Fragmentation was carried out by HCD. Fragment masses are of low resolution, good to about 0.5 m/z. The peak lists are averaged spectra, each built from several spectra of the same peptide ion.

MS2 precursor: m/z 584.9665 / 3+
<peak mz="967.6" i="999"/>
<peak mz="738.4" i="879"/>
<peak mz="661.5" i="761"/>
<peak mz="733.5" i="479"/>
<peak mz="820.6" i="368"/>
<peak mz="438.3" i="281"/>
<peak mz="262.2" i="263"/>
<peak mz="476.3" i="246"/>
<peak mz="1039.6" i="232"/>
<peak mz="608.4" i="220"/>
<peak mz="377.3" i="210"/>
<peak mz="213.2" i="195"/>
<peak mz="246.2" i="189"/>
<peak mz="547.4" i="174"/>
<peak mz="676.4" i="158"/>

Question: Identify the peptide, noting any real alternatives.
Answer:
1. LFNGPDAAHPGTVVMAR: high

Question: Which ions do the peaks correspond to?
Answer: 246.2 [y2] | 377.3 [y3] | 476.3 [y4] | 676.4 [y6] | 733.5 [y7] | 967.6 [y9] | 661.5 [y13++] | 820.6 [y16++] | 547.4 [y16+++]

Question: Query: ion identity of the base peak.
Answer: m/z 967.6 represents y9, namely the last 9 residues (HPGTVVMAR), charge 1+.

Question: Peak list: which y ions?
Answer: y2, y3, y4, y6, y7, y9, y13 and y16.

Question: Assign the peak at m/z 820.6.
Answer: m/z 820.6 is assigned as y16++, that is, the last 16 residues (FNGPDAAHPGTVVMAR), charge 2+.